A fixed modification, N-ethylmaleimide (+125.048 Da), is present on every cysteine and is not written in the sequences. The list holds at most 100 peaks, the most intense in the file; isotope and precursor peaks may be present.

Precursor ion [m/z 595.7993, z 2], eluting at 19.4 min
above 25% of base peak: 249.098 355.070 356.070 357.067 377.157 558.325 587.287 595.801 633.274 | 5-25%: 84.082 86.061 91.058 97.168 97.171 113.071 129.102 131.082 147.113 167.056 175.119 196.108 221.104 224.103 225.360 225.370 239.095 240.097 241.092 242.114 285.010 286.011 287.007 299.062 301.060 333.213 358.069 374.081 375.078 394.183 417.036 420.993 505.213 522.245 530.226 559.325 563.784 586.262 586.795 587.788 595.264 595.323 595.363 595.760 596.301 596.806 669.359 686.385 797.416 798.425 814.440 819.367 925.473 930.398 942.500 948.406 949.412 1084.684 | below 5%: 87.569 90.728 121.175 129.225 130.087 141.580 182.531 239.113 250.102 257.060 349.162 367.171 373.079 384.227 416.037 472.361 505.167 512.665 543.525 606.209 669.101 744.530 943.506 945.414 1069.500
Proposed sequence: [-17.0265]-QHQQQPQSVK 0.99
Elemental formula: C50H79N17O17
Calculated mass: 1189.5840 Da
Cleavages seen: 7 of 9
Order not shown by the fragments: Q1-H2, P6-Q7
What each peak is: 147.11 y1+, 333.21 y3+, 558.33 y5+, 686.39 y6+, 814.44 y7+, 942.50 y8+, 249.10 b2+, 377.16 b3+, 505.21 b4+, 633.27 b5+, 945.41 b8+, 129.10 y1-H2O+, 130.09 y1-NH3+, 669.36 y6-NH3+, 797.42 y7-NH3+, 925.47 y8-NH3+, 221.10 a2+, 349.16 a3+, 586.80 p-H2O++, 587.29 p-NH3++, 595.80 p++, 394.18 internal HQQ, 522.25 internal HQQQ, 84.08 Imm-K-NH3, 250.10 b2+ iso1, 559.33 y5+ iso1, 587.79 p-NH3++ iso1, 596.30 p++ iso1, 596.81 p++ iso2, 798.43 y7-NH3+ iso1, 943.51 y8+ iso1

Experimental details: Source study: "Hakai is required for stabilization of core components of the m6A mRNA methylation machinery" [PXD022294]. The origin of the sample is Drosophila melanogaster. Recorded for this sample: strain: S2R+; material: cells; genotype: control knockdown (lacZ dsRNA). The proteins underwent trypsin digestion. Precursors were fragmented using HCD; instrument: Q Exactive Plus.